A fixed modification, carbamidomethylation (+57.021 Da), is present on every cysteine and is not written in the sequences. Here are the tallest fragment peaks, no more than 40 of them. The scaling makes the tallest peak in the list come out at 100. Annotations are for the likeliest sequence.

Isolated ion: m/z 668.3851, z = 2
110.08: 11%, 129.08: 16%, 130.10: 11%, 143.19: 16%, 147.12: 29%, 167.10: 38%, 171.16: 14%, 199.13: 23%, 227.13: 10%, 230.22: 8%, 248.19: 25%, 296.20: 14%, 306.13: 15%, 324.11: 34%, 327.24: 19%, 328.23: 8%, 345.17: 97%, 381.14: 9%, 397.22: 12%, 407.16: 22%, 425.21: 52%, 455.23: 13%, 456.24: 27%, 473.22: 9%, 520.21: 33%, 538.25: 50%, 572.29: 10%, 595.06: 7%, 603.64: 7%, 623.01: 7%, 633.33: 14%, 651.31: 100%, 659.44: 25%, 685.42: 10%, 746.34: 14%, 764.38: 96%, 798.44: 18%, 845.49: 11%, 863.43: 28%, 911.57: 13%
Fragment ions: y3 +LGR 345.17, y6 +YKK 764.38, b5 572.29, y3-H2O 327.24, y4-NH3 456.24, b4-H2O or y4-H2O 455.23, y4 or b4 473.22, b7-H2O or y7-H2O 845.49, b7 or y7 863.43, precursor-H2O++ 659.44
Top hit: LTEEVYKKLGR (high, 90%)
Calculated mass: 1334.7558 Da
Matched intensity: 34%
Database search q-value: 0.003
Measured neutral mass: 1334.756 Da
Stretches of unproven order: L1-V5, Y6-K8, L9-R11

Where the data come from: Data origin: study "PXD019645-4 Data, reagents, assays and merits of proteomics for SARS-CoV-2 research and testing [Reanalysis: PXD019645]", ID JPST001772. Enzyme: trypsin. The mass spectrometer used for acquisition was Orbitrap Fusion Lumos. Low-resolution MS/MS; allow 0.5 m/z on fragment masses.